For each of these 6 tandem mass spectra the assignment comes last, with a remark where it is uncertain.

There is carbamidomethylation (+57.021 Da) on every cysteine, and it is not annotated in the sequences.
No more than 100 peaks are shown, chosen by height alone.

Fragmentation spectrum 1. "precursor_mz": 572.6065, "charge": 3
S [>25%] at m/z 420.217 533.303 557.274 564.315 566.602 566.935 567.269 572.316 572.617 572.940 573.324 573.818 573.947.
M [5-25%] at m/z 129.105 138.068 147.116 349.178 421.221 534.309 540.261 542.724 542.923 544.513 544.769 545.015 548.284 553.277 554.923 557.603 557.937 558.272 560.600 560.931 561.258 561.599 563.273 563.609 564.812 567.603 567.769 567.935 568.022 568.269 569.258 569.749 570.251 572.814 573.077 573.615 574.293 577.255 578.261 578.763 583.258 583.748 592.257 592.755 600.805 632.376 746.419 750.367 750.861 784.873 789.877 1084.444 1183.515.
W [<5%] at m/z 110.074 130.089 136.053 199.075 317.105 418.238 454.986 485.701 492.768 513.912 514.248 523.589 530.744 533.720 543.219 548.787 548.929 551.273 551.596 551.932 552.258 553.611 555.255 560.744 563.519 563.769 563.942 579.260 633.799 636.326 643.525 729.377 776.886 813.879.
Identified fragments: y1 +K (147.116) | y3 +SD (349.178) | y4 +A (420.217) | y5 +I (533.303) | y6 +V (632.376) | y7 +N (746.419) | y9^2 +TH (492.768) | y11^2 +SE (600.805) | y12^2 +A (636.326) | y1-18 (129.105) | y1-17 (130.089) | y7-17 (729.377) | y10-18^2 (548.284) | precursor^3 (572.617) | imm. H (110.074) | y4 iso1 (421.221) | y5 iso1 (534.309) | y10-18^2 iso1 (548.787)
Peptide: [Acetyl]-HHQASETHNVIASDK, 0.99
Cleavages seen: 9 of 14

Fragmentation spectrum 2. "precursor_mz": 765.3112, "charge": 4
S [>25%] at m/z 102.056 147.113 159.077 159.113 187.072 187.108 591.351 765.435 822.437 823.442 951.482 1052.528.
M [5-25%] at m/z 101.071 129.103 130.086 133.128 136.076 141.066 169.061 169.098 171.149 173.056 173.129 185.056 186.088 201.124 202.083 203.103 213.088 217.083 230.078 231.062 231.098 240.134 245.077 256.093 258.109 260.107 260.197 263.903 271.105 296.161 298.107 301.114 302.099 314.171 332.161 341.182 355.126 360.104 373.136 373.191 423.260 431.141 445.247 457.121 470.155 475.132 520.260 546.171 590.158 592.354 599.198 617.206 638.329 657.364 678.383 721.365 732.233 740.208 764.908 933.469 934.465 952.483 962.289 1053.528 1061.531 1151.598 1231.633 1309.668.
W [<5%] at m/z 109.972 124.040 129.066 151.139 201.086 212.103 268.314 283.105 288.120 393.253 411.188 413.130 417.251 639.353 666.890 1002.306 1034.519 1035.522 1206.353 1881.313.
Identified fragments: y1 +K (147.113) | y2 +L (260.197) | y3 +Y (423.260) | y5 +PA (591.351) | y6 +S (678.383) | y8 +GS (822.437) | y9 +E (951.482) | y10 +T (1052.528) | y11 +V (1151.598) | y13 +GT (1309.668) | b2 +GE (187.072) | b3 +A (258.109) | b4 +D (373.136) | b6 +DE (617.206) | b7 +D (732.233) | b9 +DD (962.289) | b11 +ED (1206.353) | y1-18 (129.103) | y1-17 (130.086) | y9-18 (933.469) | y10-18 (1034.519) | b2-18 (169.061) | b4-18 (355.126) | b5-18 (470.155) | b6-18 (599.198) | a2 (159.077) | int(PA) (169.098) | int(DG) (173.056) | int(TV-28) (173.129) | int(GQ) (186.088) | int(EA) (201.086) | int(TV) (201.124) | int(DN-28) (202.083) | int(TE-28) (203.103) | int(TE-18) (213.088) | int(DE-28) (217.083) | int(DN) (230.078) | int(DD) (231.062) | int(TE) (231.098) | int(DE) (245.077) | int(TEG) (288.120) | int(DGQ) (301.114) | int(ADD) (302.099) | int(PAY) (332.161) | int(DDE) (360.104) | int(EADD) (431.141) | int(PAYL) (445.247) | int(DDED) (475.132) | imm. Q (101.071) | imm. E (102.056) | imm. Y (136.076) | y5 iso1 (592.354) | y8 iso1 (823.442) | y9-18 iso1 (934.465) | y9 iso1 (952.483) | y10-18 iso1 (1035.522) | y10 iso1 (1053.528)
Peptide: GEADDEDDDEDGQDNQGTVTEGSSPAYLK selected as M+1, 0.70; else GEADDEDDDEDGQDN[Deamidated]QGTVTEGSSPAYLK, 0.10; else GEADDEDDDEDGQDNQ[Deamidated]GTVTEGSSPAYLK, 0.05

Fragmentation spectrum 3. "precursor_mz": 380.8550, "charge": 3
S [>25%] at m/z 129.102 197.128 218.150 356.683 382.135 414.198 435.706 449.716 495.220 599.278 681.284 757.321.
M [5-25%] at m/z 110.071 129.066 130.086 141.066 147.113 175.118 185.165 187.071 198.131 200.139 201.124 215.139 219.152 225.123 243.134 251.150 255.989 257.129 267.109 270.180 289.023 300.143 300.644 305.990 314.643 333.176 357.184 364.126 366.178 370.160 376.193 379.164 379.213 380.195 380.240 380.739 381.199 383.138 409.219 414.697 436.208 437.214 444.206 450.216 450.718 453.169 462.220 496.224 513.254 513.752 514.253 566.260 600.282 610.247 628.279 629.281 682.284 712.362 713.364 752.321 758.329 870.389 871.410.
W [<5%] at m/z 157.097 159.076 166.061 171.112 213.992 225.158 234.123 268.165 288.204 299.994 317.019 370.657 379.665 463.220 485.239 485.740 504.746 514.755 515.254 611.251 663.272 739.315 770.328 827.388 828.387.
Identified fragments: y1 +K (147.113) | y2 +A (218.150) | y3 +D (333.176) | y4 +E (462.220) | y5 +H (599.278) | y5^2 (300.143) | y6 +I (712.362) | y6^2 (356.683) | y7 +D (827.388) | y7^2 (414.198) | y8^2 +A (449.716) | b2 +EL (243.134) | y1-18 (129.102) | y1-17 (130.086) | y2-18 (200.139) | y2-17 (201.124) | y4-18 (444.206) | b2-18 (225.123) | a2 (215.139) | int(AD-28) (159.076) | int(AD) (187.071) | int(IH) (251.150) | int(HE) (267.109) | int(HED-18) (364.126) | int(DIH) (366.178) | int(IHE) (380.195) | int(HED) (382.135) | int(ADIH) (437.214) | int(HEDA) (453.169) | int(DIHE) (495.220) | imm. H (110.071) | y2 iso1 (219.152) | y5^2 iso1 (300.644) | y6^2 iso1 (357.184) | int(IHE) iso1 (381.199) | int(HED) iso1 (383.138) | y7^2 iso1 (414.697) | y8^2 iso1 (450.216) | y8^2 iso2 (450.718) | y4 iso1 (463.220) | int(DIHE) iso1 (496.224) | y5 iso1 (600.282) | y6 iso1 (713.364) | y7 iso1 (828.387)
Peptide: ELADIHEDAK, 0.99
Cleavages seen: 8 of 9

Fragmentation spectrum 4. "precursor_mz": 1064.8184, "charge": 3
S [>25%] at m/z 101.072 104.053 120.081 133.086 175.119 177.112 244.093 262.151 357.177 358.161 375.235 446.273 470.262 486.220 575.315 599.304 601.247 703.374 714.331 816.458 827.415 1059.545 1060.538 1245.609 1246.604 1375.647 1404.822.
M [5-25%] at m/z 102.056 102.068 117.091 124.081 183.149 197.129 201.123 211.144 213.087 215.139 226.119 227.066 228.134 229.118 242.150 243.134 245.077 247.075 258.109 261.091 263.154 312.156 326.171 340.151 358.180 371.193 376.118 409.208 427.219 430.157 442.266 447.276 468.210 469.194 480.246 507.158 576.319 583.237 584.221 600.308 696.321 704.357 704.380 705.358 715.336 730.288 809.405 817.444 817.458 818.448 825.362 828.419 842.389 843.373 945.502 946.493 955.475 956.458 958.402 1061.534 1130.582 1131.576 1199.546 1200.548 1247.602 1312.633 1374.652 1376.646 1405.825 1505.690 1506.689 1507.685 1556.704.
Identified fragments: y1 +R (175.119) | y2 +S (262.151) | y3 +L (375.235) | y4 +A (446.273) | y5 +E (575.315) | y6 +Q (703.374) | y7 +I (816.458) | y8 +E (945.502) | y9 +N (1059.545) | y10 +A (1130.582) | y11 +D (1245.609) | y12 +E (1374.652) | y13 +M (1505.690) | b2 +ID (229.118) | b3 +Q (357.177) | b4 +I (470.262) | b5 +E (599.304) | b6 +D (714.331) | b7 +L (827.415) | b8 +Q[Deamidated] (956.458) | b10 +DQ (1199.546) | b11 +L (1312.633) | b13 +ED (1556.704) | b3-17 (340.151) | b6-18 (696.321) | b7-18 (809.405) | a2 (201.123) | a4 (442.266) | int(IE-28) (215.139) | int(ED-18) (227.066) | int(QI) (242.150) | int(IE) (243.134) | int(DQ) (244.093) | int(ED) (245.077) | int(DM) (247.075) | int(QE) (258.109) | int(ME) (261.091) | int(IED) (358.161) | int(QIE) (371.193) | int(EDM) (376.118) | int(EDAN) (430.157) | int(DQIE) (486.220) | int(EDMM) (507.158) | imm. Q (101.072) | imm. E (102.056) | imm. M (104.053) | y2 iso1 (263.154) | b3 iso1 (358.180) | y4 iso1 (447.276) | y5 iso1 (576.319) | b5 iso1 (600.308) | y6 iso1 (704.380) | b6 iso1 (715.336) | y7 iso1 (817.458) | b7 iso1 (828.419) | y10 iso1 (1131.576) | b10 iso1 (1200.548) | y11 iso1 (1246.604) | y11 iso2 (1247.602) | y12 iso1 (1375.647) | y12 iso2 (1376.646) | y13 iso1 (1506.689) | y13 iso2 (1507.685)
Peptide: IDQIEDLQ[Deamidated]DQLEDMMEDANEIQEALSR, 0.85; else IDQIEDLQDQ[Deamidated]LEDMMEDANEIQEALSR, 0.15
Cleavages seen: 23 of 26

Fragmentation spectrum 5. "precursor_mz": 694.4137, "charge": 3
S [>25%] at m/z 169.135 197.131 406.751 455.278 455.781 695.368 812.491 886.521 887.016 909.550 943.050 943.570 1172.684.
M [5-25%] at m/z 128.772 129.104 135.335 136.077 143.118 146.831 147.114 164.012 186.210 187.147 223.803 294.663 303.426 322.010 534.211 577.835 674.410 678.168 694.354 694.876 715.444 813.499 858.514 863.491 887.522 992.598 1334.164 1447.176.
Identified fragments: y1 +K (147.114) | y7 (715.444) | y8 +P (812.491) | y8^2 (406.751) | y9 +P (909.550) | y9^2 (455.278) | y17^2 (886.521) | y18^2 +L (943.050) | y19^2 +V (992.598) | b2 +PV (197.131) | b8 (858.514) | b11 +ISN (1172.684) | y1-18 (129.104) | b11-18^2 (577.835) | a2 (169.135) | y9^2 iso1 (455.781) | y8 iso1 (813.499) | y17^2 iso1 (887.016) | y17^2 iso2 (887.522)
Peptide: PVLPRPPTISNPPPLISSAK, 0.90
Cleavages seen: 8 of 19

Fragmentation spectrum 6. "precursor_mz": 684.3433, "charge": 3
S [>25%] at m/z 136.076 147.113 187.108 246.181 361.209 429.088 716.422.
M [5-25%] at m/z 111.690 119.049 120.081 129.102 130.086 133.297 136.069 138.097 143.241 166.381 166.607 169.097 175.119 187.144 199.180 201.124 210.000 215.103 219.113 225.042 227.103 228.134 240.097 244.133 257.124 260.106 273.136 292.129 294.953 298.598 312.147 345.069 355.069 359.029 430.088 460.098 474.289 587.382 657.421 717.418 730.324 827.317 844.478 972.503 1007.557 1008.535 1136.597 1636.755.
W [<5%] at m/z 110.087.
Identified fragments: y1 +K (147.113) | y2 +V (246.181) | y3 +D (361.209) | y4 +L (474.289) | y5 +L (587.382) | y6 +E (716.422) | y7 +Q (844.478) | y8 +Y (1007.557) | y9 +E (1136.597) | b2 +DV (215.103) | b6 (730.324) | y1-18 (129.102) | y1-17 (130.086) | a2 (187.108) | int(QQ) (257.124) | int(MQ) (260.106) | int(YQ) (292.129) | imm. Y (136.076)
Peptide: DVMQQQLAEYQELLDVK selected as M+1, 0.90
Cleavages seen: 11 of 16

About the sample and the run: Biological source: Homo sapiens. The digestion used trypsin. Note that fragmentation was by HCD.